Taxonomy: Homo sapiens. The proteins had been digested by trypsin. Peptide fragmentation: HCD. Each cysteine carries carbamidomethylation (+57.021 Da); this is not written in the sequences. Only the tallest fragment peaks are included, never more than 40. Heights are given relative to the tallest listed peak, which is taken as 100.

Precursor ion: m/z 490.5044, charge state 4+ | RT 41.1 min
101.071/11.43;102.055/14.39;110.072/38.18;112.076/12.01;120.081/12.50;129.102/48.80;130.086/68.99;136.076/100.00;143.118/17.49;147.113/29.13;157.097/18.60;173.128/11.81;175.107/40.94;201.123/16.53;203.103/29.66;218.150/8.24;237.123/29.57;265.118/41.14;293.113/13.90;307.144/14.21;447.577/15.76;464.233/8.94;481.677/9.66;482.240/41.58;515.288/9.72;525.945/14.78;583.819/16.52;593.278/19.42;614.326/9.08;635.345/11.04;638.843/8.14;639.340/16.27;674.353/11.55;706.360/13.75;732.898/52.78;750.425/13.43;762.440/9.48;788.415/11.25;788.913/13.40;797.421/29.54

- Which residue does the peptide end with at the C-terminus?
  K, lysine.

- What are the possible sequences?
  {"TTYEGLQHLNKEQQAAK": "almost certain"}

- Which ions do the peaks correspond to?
  136.076 imm. Y, 130.086 y1-NH3, 732.898 y13^2, 129.102 y1-H2O, 265.118 internal TY, 175.107 a2, 110.072 imm. H, 203.103 b2, 237.123 internal TY-CO, 797.421 y14^2, 147.113 y1, 201.123 y2-NH3, 583.819 y10^2, 639.340 y11-NH3^2, 102.055 imm. E, 293.113 internal YE, 788.913 y14-NH3^2, 674.353 y6, 101.071 imm. Q, 788.415 y14-H2O^2, 515.288 y9^2, 218.150 y2, 638.843 y11-H2O^2

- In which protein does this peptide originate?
  Protein FAM81A (FAM81A, Q8TBF8), residues 152 to 168.

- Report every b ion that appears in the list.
  b2.

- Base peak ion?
  Peak at m/z 136.076, assigned imm. Y: the immonium ion of tyrosine.

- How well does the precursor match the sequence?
  Error +1.4 ppm vs. calculated m/z 490.5037.